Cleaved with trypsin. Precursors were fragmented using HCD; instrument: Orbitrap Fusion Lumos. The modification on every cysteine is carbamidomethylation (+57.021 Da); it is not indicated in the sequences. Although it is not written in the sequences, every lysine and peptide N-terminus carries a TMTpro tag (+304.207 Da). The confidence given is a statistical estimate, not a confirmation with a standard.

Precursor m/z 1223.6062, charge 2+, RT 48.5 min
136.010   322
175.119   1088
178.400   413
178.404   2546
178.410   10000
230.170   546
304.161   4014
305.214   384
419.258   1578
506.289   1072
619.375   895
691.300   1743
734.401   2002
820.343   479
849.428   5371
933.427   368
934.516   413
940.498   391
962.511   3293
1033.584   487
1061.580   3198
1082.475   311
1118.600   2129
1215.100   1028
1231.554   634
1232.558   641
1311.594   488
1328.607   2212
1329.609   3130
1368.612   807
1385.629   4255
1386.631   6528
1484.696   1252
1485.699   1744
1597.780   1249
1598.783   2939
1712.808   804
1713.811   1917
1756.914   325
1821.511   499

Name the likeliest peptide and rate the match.
- NSLDDLVGPPSNLEGQSDER 0.99

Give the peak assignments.
  175.119 y1
  304.161 y2
  691.300 y6
  820.343 y7
  933.427 y8
  1231.554 y11
  1328.607 y12
  1385.629 y13
  1484.696 y14
  1597.780 y15
  1712.808 y16
  419.258 b1
  506.289 b2
  619.375 b3
  734.401 b4
  849.428 b5
  962.511 b6
  1061.580 b7
  1118.600 b8
  1368.612 y13-NH3
  934.516 a6
  1033.584 a7
  1215.100 p-NH3²⁺
  305.214 intact tag
  1232.558 y11 13C
  1329.609 y12 13C
  1386.631 y13 13C
  1485.699 y14 13C